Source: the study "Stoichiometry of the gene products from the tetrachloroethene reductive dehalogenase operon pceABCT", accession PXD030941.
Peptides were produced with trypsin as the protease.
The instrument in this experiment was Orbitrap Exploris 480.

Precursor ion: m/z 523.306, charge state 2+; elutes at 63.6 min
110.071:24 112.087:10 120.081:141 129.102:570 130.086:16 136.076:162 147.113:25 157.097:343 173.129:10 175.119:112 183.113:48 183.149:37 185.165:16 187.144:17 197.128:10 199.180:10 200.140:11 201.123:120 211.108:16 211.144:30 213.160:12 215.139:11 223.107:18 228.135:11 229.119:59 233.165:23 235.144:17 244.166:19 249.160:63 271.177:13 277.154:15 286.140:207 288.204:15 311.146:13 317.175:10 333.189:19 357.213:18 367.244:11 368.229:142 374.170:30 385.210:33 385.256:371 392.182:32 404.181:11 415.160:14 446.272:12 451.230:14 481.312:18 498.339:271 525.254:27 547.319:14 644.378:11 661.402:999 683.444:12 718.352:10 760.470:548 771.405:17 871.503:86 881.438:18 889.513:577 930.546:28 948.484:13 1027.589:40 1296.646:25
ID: GVEVYLPLR
Probability: 99%
Modifications: none
Share of listed intensity explained: 85%
Termini: one end was not made by the enzyme
Fragment annotation: y5 661.402 | y7 889.513 | a2 129.102 | y6 760.470 | y3 385.256 | b2 157.097 | y4 498.339 | b3 286.140 | imm Y 136.076 | y3-NH3 368.229 | int. VE-CO 201.123 | y1 175.119 | int. YL-CO 249.160 | int. VE 229.119 | int. LP-CO 183.149 | b4 385.210 | int. EVY 392.182 | int. LP 211.144 | int. EVY-H2O 374.170 | a4 357.213 | y4-NH3 481.312 | int. VE-H2O 211.108 | int. YL 277.154 | y2 288.204 | y2-NH3 271.177 | y5-NH3 644.378 | y3-H2O 367.244 | imm R-NH3 112.087